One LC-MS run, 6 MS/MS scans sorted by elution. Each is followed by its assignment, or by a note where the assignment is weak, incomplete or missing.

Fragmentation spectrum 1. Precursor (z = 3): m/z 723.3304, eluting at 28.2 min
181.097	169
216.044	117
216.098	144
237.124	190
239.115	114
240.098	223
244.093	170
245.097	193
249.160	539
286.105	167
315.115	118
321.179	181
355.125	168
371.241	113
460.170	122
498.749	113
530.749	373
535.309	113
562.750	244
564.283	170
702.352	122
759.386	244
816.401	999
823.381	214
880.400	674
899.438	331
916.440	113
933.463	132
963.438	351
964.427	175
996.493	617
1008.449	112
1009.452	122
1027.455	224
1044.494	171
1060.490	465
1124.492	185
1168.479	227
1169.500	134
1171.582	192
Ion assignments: y7 (880.40); y9-CH4SO (1060.49); y9-CH4SO++ (530.75); y8-CH4SO (963.44); y9++ (562.75); y6 (823.38); y9 (1124.49); b9 (1044.49); b8 (916.44)
Match: LKNTSEQDQPM[Oxidation]GGWEM[Dioxidation]IR
Posterior probability: 25%
Also possible: LKNTSEQDQPM[Oxidation]GGW[Dioxidation]EMIR 15%; another sequence or form 60%
Same sequence; the site is what is uncertain.

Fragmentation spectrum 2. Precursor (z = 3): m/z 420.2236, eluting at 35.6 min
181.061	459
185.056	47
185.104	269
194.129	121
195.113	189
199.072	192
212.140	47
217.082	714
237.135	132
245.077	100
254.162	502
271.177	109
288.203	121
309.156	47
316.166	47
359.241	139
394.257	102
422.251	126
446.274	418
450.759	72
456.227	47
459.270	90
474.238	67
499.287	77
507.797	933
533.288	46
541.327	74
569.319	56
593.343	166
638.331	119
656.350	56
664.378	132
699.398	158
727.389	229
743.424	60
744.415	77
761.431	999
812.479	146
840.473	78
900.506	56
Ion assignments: y7 (761.43); y9++ (507.80); a2 (217.08); PR internal (254.16); y4 (446.27); y5 (593.34); y3 (359.24); y6 (664.38); PRPA internal (422.25); y2 (288.20); y2-NH3 (271.18); b2 (245.08); y8++ (459.27); y9-NH3++ (499.29); y8-NH3++ (450.76); PAFSA internal (474.24); y7-H2O (743.42); PRPAFS internal (656.35); PRPAF internal (569.32); y8-NH3 (900.51); PAF internal (316.17)
Match: DQ[Deamidated]PRPAFSAIR
Posterior probability: 98%
Theoretical neutral mass: 1257.6466 Da
Backbone bonds with an ion: 8 of 10

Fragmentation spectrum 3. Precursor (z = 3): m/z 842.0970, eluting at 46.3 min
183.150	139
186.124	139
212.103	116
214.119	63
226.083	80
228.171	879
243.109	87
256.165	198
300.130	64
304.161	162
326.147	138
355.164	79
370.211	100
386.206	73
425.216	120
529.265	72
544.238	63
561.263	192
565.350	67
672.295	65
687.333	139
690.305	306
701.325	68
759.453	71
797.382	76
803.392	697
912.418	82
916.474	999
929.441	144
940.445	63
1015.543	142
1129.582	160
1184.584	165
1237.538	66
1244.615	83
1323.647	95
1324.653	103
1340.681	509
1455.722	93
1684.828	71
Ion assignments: y7 (916.47); a2 (228.17); y6 (803.39); y11 (1340.68); y5 (690.31); b2 (256.17); y4 (561.26); b11 (1184.58); y2 (304.16); y9 (1129.58); y8 (1015.54); GK internal (186.12); PNN internal (326.15); PNNV internal (425.22); PN internal (212.10); y11-NH3 M+1 (1324.65); b3 (370.21); y11-NH3 (1323.65); NQ internal (243.11); y5-H2O (672.30); NQG internal (300.13); y4-NH3 (544.24); VN internal (214.12)
Match: [Carbamidomethyl]-VVNQGTGKDLDPNNVIIEQEER
Posterior probability: 70%
Also possible: another sequence or form 30%

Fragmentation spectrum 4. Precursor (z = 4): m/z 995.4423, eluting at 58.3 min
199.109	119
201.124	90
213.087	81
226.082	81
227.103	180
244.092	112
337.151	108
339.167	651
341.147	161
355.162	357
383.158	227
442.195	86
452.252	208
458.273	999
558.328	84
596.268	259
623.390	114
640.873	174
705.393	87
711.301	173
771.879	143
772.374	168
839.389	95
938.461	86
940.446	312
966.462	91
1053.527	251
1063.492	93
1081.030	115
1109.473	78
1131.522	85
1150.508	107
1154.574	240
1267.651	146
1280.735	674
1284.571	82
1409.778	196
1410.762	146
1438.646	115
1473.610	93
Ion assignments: y4 (458.27); PEN internal (341.15); b2 (199.11); y12 (1438.65); DAG internal (244.09); y8 (938.46); b4 (442.20); y10 (1284.57)
Match: TPENFPDAGLEM[Oxidation]NYC[Carbamidomethyl]RNPDGDKGPWC[Carbamidomethyl]YTTDPSVR at M+3
Posterior probability: 50%
Also possible: another sequence or form 50%

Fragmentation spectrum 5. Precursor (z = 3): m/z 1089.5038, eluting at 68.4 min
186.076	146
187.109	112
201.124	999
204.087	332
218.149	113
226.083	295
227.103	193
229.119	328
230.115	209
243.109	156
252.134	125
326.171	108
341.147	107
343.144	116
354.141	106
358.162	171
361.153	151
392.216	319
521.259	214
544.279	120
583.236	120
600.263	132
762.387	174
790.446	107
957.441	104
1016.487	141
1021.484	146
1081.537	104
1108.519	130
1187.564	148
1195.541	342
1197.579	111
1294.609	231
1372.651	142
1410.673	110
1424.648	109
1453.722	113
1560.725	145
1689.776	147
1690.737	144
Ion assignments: a2 (201.12); y12 (1195.54); b2 (229.12); y4 (392.22); y13 (1294.61); y5 (521.26); TQ internal (230.12); b3 (358.16); NQ internal (243.11); y22++ (1187.56); y16 (1689.78); y10 (1021.48); y15 (1560.73); y19++ (1016.49); b5 (600.26); y11 (1108.52); b5-NH3 (583.24); y2 (218.15); VS internal (187.11); y18-NH3++ (957.44)
Match: DIENQYETQITQIEHEVSSSGQEVQ[Deamidated]SSAK at M+1
Posterior probability: 80%
Also possible: another sequence or form 20%

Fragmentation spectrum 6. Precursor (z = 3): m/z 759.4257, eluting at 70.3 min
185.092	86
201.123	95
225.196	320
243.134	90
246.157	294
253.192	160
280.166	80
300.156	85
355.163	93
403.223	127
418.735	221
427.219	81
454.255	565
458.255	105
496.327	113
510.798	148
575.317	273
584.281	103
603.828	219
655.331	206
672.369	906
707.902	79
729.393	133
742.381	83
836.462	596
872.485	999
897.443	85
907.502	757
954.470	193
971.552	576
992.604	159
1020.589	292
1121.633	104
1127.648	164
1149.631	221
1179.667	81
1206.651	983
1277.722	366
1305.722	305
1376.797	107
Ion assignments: y8 (872.49); b11 (1206.65); y6 (672.37); b8 (907.50); b7 (836.46); y9 (971.55); b8++ (454.26); a12 (1277.72); a2 (225.20); b12 (1305.72); y2 (246.16); b9 (1020.59); y5 (575.32); b10 (1149.63); b7++ (418.74); b11++ (603.83); y11 (1127.65); b2 (253.19); b9++ (510.80); b4 (496.33); a10 (1121.63); LS internal (201.12); LE internal (243.13); SP internal (185.09); DAL internal (300.16); y7-NH3 (742.38); PSLE internal (427.22)
Match: [Delta:H(2)C(2)]-LLSRPQDALEGVVLSPSLEAR
Posterior probability: 85%
Also possible: another sequence or form 15%
Theoretical neutral mass: 2275.2536 Da
Backbone bonds with an ion: 12 of 20

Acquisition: Proteolytic enzyme: trypsin. MS2 spectra: HCD, acquired on Q Exactive.